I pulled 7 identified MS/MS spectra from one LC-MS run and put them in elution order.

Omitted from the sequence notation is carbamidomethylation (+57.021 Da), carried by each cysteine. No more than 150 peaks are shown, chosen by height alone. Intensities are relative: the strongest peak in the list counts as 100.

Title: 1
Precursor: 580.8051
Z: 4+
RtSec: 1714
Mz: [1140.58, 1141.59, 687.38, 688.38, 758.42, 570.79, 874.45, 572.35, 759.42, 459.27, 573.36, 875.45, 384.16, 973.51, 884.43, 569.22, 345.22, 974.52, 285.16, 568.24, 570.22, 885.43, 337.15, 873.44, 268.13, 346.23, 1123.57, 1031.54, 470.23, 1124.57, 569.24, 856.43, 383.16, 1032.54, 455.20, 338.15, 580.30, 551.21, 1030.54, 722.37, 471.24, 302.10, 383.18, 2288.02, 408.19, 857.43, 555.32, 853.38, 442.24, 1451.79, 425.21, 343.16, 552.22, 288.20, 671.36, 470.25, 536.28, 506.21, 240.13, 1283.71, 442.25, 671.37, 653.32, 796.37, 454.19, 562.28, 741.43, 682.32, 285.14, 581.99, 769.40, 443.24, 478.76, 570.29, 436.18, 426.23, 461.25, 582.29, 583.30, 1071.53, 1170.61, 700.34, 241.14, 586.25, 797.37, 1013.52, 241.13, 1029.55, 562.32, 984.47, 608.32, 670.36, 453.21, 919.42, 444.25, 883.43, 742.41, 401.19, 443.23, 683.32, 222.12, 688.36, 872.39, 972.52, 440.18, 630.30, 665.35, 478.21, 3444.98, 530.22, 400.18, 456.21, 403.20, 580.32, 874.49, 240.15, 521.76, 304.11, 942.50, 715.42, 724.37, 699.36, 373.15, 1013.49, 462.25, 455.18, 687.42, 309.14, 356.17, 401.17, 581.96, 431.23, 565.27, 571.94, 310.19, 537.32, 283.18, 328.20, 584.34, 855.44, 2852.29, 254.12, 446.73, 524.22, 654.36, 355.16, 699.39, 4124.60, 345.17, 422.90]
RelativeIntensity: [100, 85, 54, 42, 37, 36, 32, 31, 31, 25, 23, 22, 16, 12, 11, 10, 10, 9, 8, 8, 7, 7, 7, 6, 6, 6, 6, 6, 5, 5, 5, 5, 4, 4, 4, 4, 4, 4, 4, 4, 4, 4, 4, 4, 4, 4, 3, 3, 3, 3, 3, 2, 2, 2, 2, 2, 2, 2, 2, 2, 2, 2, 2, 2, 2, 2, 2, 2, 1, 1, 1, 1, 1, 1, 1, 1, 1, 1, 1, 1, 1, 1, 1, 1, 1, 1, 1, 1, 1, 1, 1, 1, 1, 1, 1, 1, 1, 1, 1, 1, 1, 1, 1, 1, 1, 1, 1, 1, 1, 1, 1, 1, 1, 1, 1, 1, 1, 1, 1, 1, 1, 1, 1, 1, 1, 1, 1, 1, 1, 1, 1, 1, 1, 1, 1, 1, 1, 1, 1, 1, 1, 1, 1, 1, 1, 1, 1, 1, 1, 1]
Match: YPNVVGRSVADARWFQEGLR
Chance of being right: 0.90
Protein: Methyl-accepting chemotaxis protein (CCNA_00160, A0A0H3C641)
Location: 211-230
Residues whose order the peaks leave open: Y1-P2, G6-S8, A10-E17, L19-R20
Assignments: y2 288.20, y3-NH3 328.20, y3 345.22, b11-H2O²⁺ 570.79, y15³⁺ 583.30, y18³⁺ 687.38, y12²⁺ 724.37, b7-NH3 769.40, b8-H2O 855.44, b8-NH3 856.43, b8-NH3 iso1 857.43, b8 873.44, y15²⁺ 874.45, b9 972.52, y17²⁺ 973.51, y18²⁺ 1030.54, b11-H2O 1140.58, b11-H2O iso1 1141.59
Probably mixed in: QGVDADINGLR (2+), giving b3 285.16, b4 400.18, y4 459.27, y5 572.35, y7 758.42

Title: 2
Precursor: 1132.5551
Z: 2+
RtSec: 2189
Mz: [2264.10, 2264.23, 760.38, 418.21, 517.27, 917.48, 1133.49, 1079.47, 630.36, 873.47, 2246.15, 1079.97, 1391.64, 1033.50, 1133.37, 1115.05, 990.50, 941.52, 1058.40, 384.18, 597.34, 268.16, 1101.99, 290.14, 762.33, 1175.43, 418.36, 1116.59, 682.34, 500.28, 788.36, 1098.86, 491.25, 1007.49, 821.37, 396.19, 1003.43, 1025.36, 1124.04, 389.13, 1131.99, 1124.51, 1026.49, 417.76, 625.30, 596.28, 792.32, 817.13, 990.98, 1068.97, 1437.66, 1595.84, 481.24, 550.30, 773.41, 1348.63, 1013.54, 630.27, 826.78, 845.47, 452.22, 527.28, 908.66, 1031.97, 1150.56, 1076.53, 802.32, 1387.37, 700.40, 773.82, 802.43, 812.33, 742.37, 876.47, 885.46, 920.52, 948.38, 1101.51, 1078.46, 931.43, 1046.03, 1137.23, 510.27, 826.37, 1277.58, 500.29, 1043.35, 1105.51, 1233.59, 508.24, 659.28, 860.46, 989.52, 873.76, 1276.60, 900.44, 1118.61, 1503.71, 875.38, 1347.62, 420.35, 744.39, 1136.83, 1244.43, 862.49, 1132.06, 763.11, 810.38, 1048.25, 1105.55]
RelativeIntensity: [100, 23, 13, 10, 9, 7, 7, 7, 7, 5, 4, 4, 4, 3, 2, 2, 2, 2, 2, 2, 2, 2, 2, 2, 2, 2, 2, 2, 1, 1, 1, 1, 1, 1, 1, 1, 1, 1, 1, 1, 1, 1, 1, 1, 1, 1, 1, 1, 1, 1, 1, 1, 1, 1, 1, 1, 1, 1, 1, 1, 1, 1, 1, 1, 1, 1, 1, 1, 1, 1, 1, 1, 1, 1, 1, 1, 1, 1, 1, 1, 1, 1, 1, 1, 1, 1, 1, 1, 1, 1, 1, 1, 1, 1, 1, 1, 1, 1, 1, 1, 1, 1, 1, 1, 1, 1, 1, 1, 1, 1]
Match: LTAATSSQICDGAAGVMIVNER
Chance of being right: 0.90
Protein: 3-ketoacyl-CoA thiolase (CCNA_00820, A0A0H3C6D4)
Location: 239-260
Residues whose order the peaks leave open: L1-Q8, G12-A14, G15-V16, N20-R22
Assignments: y3 418.21, y4 517.27, b6-H2O 527.28, y5 630.36, b8-H2O 742.37, b8 760.38, a9 845.47, b9 873.47, y8 917.48, b10 1033.50, y11 1116.59, precursor-NH3²⁺ 1124.04, b14 1347.62, y13 1391.64, b16 1503.71, precursor 2264.10

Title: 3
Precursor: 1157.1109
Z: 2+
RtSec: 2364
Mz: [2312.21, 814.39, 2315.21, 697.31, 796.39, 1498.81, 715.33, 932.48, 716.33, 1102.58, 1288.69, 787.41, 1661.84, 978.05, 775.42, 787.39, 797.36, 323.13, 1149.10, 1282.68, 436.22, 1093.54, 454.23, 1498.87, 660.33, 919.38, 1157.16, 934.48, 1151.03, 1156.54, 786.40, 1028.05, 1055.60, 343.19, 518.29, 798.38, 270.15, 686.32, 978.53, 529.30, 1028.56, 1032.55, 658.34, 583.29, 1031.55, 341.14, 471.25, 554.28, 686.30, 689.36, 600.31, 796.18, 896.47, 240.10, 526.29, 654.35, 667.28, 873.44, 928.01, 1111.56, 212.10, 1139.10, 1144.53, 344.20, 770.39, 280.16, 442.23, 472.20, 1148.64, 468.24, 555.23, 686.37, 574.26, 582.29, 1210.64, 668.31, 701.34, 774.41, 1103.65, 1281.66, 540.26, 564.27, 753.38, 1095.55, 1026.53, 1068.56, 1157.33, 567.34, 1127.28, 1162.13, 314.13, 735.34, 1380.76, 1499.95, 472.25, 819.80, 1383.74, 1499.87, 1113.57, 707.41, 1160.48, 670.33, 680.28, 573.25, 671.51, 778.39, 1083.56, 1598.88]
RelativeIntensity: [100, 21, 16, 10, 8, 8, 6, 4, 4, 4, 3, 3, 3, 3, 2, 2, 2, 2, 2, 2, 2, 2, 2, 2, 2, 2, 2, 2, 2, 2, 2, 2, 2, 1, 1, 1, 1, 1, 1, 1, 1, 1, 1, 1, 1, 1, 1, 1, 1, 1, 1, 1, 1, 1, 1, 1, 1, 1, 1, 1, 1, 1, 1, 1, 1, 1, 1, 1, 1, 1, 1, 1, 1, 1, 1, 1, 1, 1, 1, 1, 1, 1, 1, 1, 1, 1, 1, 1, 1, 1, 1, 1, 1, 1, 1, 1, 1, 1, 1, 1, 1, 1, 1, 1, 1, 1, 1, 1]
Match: EQTLQDVPISVAVTGQQTIER selected as M+1
Chance of being right: 0.90
Residues whose order the peaks leave open: E1-Q2, T3-Q5, P8-I9, T14-G15, T18-R21
Assignments: b2-H2O 240.10, b3-H2O 341.14, QTL internal 343.19, b4-H2O 454.23, QTLQ internal 471.25, y4 518.29, b5-H2O 582.29, b5-H2O iso1 583.29, b5 600.31, b6-H2O 697.31, b6 715.33, b6 iso1 716.33, y6 774.41, y6 iso1 775.42, a7 786.40, b7-H2O 796.39, b7-NH3 797.36, b7 814.39, y8 932.48, y19²⁺ 1028.05, y19²⁺ iso1 1028.56, y9 1031.55, y9 iso1 1032.55, y20-NH3²⁺ 1083.56, b10-H2O 1093.54, y10 1102.58, b10 1111.56, b11 1210.64, b12 1281.66, y12 1288.69, b13 1380.76, y13-H2O 1383.74, y14 1498.81, precursor 2312.21

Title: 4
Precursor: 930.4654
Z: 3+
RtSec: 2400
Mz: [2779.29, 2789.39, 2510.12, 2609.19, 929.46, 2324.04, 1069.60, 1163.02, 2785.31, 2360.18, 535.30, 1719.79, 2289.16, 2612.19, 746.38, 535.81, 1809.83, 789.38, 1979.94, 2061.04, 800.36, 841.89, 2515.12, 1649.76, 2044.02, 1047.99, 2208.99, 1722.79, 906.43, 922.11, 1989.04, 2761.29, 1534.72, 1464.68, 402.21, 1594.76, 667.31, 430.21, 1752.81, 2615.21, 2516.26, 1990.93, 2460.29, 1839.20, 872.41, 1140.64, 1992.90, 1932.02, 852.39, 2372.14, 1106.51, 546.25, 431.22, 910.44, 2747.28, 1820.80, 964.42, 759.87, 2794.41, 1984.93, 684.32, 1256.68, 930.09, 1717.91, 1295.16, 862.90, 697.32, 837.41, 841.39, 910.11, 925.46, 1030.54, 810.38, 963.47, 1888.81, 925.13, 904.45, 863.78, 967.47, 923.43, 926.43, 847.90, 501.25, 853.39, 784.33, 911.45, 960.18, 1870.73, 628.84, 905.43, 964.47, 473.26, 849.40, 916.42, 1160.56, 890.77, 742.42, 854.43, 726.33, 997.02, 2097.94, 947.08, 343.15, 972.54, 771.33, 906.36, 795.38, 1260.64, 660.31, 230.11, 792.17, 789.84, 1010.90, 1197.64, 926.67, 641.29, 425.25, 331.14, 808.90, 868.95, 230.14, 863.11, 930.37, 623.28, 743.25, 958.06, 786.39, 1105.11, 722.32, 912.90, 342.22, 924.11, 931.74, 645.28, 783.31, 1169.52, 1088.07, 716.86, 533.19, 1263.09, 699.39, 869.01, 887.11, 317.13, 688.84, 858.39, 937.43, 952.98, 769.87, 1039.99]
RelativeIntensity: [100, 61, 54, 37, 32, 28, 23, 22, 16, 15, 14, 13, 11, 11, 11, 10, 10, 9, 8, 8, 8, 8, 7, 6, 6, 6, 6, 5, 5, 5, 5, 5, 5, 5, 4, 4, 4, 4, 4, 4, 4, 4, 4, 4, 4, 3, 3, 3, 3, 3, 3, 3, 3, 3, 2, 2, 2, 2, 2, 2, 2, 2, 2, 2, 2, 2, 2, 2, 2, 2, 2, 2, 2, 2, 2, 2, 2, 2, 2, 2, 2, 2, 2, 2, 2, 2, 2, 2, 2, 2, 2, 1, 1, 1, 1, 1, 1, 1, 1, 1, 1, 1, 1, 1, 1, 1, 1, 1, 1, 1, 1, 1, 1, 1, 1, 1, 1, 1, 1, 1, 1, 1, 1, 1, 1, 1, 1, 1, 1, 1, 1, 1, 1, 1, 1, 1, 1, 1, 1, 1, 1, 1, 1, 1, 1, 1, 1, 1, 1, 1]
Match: MAAGVANDAGPGHMLAAGGAPLLSLQQDR
Chance of being right: 0.90
Protein: ADP-heptose LPS heptosyltransferase (CCNA_01930, A0A0H3C9G5)
Location: 250-278
Residues whose order the peaks leave open: M1-A2, N7-D8, P11-L15, A17-G19, P21-L23, S24-R29
Assignments: b4 331.14, a5 402.21, b5 430.21, a6 473.26, b6 501.25, y9²⁺ 535.30, b15²⁺ 697.32, y6 746.38, b9-NH3 784.33, b20-NH3²⁺ 852.39, b10 858.39, y27³⁺ 863.11, y21²⁺ 1030.54, y9 1069.60, y10 1140.64, b16 1464.68, b19 1649.76, y19 1932.02, y20 1989.04, b23 2044.02, y23 2289.16, y24 2360.18, y26 2516.26, precursor 2789.39

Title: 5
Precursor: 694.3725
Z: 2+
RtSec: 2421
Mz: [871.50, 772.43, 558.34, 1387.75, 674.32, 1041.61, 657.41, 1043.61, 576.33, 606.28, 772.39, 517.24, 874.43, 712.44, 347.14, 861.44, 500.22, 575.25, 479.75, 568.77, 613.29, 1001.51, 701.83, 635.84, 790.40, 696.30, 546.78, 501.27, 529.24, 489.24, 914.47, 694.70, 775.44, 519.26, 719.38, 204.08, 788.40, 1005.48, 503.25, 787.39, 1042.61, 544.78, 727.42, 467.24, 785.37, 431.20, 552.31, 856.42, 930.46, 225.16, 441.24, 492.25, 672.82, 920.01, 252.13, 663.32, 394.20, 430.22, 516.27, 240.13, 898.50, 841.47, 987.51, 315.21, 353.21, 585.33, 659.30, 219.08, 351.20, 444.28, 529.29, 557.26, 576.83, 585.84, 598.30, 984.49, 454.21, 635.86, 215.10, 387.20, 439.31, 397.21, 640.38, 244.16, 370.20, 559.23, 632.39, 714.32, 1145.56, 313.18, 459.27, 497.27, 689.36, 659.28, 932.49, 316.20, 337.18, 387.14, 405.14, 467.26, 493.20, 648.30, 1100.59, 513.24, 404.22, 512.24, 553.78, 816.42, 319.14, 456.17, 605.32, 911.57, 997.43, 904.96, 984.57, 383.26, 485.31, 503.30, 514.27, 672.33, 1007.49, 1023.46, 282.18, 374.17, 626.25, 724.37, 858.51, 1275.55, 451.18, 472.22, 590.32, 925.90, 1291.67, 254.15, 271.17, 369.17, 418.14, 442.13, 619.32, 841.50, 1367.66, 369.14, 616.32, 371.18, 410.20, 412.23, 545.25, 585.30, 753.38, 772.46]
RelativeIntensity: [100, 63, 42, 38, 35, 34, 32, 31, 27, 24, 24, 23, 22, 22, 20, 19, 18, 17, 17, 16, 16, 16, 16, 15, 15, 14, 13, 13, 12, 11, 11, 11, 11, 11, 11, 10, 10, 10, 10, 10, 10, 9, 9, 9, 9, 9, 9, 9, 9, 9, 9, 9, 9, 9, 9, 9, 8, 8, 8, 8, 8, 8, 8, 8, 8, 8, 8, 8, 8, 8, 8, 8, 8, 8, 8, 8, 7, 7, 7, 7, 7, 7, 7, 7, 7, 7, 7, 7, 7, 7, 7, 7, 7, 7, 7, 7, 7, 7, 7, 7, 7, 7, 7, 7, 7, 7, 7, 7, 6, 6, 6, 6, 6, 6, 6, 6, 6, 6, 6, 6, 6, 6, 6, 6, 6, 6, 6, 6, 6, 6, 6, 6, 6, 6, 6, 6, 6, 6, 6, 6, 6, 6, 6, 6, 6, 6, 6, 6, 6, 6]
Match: SMQGLVDVVNAVR
Chance of being right: 0.99
Protein: histidine kinase (CCNA_02842, A0A0H3CAU7)
Location: 190-202
Residues whose order the peaks leave open: S1-M2, G4-L5, N10-R13
Assignments: b2 219.08, a3 319.14, b3 347.14, b4-NH3 387.14, y4 459.27, b5-NH3 500.22, b5 517.24, y5 558.34, y11-H2O²⁺ 576.33, y11-H2O²⁺ iso1 576.83, b6-H2O 598.30, b6 616.32, y6-NH3 640.38, y6 657.41, b7-NH3 714.32, y7 772.43, y8 871.50, y10 1041.61, y10 iso1 1042.61, precursor 1387.75

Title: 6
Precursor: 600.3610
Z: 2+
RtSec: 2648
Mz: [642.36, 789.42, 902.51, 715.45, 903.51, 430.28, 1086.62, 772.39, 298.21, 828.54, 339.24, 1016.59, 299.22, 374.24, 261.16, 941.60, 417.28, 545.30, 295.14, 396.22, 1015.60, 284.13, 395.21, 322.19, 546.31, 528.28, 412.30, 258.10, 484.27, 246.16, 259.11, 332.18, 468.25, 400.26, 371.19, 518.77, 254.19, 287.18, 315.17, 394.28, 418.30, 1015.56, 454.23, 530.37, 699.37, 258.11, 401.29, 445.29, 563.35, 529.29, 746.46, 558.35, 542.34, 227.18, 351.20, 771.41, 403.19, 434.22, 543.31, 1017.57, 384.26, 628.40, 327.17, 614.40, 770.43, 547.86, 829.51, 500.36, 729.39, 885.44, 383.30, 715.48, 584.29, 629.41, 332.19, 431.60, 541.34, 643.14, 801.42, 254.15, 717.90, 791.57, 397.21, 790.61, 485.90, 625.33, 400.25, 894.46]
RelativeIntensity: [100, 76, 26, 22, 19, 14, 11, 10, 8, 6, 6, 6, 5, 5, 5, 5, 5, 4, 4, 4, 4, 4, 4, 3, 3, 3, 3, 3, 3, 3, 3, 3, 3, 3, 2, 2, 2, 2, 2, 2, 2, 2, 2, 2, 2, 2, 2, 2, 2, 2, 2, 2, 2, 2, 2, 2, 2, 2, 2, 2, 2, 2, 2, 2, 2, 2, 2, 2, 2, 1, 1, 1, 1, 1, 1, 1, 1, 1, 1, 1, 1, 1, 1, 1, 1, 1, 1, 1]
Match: LALIFPDAIAR
Chance of being right: 0.99
Protein: Magnesium and cobalt efflux protein corC-like protein (CCNA_00369, A0A0H3C5Q3)
Location: 127-137
Residues whose order the peaks leave open: A8-I9, A10-R11
Assignments: LI internal 227.18, y2 246.16, IF internal 261.16, PDA internal 284.13, b3 298.21, DAIA internal 371.19, LIF internal 374.24, y7²⁺ 395.21, PDAI internal 397.21, y4 430.28, PDAIA internal 468.25, y5-NH3 528.28, y5-NH3 iso1 529.29, y5 545.30, y6-NH3 625.33, y6 642.36, y7-H2O 771.41, y7-NH3 772.39, y7 789.42, y8 902.51, y8 iso1 903.51, y9 1015.60, y10 1086.62

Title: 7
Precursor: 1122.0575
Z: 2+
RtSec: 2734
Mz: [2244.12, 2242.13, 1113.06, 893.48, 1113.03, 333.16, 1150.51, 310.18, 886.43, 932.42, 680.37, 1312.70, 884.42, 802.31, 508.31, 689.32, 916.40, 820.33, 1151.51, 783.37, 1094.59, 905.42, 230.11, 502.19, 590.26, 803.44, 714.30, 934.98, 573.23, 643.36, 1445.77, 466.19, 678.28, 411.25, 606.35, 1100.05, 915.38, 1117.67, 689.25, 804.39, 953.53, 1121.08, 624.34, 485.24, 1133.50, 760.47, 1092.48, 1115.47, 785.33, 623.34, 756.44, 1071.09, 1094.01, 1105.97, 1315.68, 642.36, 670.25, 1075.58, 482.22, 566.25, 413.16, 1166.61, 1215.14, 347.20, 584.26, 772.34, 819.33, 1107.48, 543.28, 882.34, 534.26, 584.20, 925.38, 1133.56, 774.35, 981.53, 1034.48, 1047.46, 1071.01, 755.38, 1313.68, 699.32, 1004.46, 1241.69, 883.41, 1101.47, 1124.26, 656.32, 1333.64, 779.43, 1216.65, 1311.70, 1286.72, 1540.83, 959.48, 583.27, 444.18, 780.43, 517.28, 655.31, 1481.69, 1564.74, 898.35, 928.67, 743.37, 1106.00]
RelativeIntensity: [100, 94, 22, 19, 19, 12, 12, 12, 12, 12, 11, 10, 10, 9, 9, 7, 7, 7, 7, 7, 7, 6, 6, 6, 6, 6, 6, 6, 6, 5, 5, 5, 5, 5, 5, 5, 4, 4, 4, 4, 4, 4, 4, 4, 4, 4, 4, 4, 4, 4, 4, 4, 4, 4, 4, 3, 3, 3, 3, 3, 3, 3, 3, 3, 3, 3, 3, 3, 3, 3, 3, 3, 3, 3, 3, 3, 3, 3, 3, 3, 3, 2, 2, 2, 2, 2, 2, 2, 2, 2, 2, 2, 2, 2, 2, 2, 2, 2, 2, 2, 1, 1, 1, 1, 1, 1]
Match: AFNEQDNIAFSINVGDVVYK
Chance of being right: 0.99
Protein: TonB-dependent receptor (CCNA_00210, A0A0H3C4Q2)
Location: 629-648
Residues whose order the peaks leave open: A1-N3, E4-Q5, D6-N7, A9-F10, S11-I12, Y19-K20
Assignments: y2 310.18, b3 333.16, y4 508.31, b5-NH3 573.23, b5 590.26, y5 623.34, y6 680.37, y7 779.43, y7 iso1 780.43, b7-NH3 802.31, b7 819.33, y8 893.48, b8-NH3 915.38, b8 932.42, y10-H2O 1075.58, precursor-H2O²⁺ 1113.06, b10-NH3 1133.50, b10 1150.51, b10 iso1 1151.51, y12 1311.70

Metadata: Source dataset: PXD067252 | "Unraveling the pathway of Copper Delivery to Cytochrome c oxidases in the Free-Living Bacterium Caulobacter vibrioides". Sample from Caulobacter vibrioides NA1000. Sample conditions: strain: NA1000; material: whole cells. Enzyme: trypsin. Measured on timsTOF Pro.